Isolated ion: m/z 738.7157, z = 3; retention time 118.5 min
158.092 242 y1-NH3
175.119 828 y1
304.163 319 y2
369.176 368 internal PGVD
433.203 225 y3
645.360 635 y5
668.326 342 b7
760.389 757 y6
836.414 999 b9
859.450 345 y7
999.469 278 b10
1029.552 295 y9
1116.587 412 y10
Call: TPTPGVDPAYVSGLVDLVEER 0.99
PTMs: none
Mass error: +1.7 ppm
Explained intensity: 100%
Bond coverage: 11 of 20
Neutral mass: 2213.125 Da

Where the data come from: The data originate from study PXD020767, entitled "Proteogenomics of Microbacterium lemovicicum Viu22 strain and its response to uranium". Source organism: Microbacterium sp. LEw-1055. Sample conditions: strain: Viu22. Cleaved with trypsin. Acquisition instrument: Q Exactive HF.